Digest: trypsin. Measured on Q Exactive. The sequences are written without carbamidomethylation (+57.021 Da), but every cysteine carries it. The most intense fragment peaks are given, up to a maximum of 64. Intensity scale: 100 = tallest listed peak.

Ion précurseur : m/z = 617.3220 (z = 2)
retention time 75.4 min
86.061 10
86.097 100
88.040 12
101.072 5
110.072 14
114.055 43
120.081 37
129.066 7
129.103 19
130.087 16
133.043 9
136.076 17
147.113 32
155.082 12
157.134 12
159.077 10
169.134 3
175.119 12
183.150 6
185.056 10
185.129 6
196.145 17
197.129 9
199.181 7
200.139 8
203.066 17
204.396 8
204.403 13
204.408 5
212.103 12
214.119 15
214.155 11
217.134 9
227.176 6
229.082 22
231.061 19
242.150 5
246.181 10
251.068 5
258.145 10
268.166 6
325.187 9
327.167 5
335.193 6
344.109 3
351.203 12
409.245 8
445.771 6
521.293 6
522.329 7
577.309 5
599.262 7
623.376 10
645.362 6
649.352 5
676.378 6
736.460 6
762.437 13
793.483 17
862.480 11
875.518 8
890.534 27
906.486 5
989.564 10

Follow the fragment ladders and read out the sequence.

The neutral mass calculated from the precursor m/z 617.3220 and charge 2+ is 1232.629 Da.

From a start of water plus a proton (19.018), the y ions read from the C-terminal end:
y1 147.113: +128.095 = K
y2 246.181: +99.068 = V
y3 409.245: +163.064 = Y
y4 522.329: +113.084 = L/I
y5 623.376: +101.047 = T
y6 736.460: +113.084 = L/I
y7 793.483: +57.023 = G
y8 890.534: +97.051 = P
Whole peptide (MH+) minus the last y ion: 343.10 = an unread stretch

From a start of one proton (1.007), the b ions read from the N-terminal end:
b1 114.055: +113.048 = A with the terminal +42.01
b2 229.082: +115.027 = D
b3 344.109: +115.027 = D

Matched peptide: (ac)-ADDPGLTLYVK. Calculated mass: 1232.629 Da. The masses do not tell L from I, so that choice is not read from the ladders.

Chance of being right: 0.99
Identified fragments: a1 = 86.06, Imm-L/I = 86.10, Imm-D = 88.04, b1 = 114.06, y1-H2O = 129.10, y1-NH3 = 130.09, Imm-Y = 136.08, y1 = 147.11, internal PG = 155.08, internal DD-CO = 203.07, b2 = 229.08, internal DD = 231.06, y2 = 246.18, internal PGL = 268.17, b3 = 344.11, y3 = 409.25, y8++ = 445.77, y4 = 522.33, y5 = 623.38, internal PGLTLY = 645.36, y6 = 736.46, y7 = 793.48, y8 = 890.53
Further peaks fit a co-eluting peptide: SAVLSVVAFSPR (2+), giving b2 = 159.08, y1 = 175.12, b3 = 258.15, y5 = 577.31, y6 = 676.38, y8 = 862.48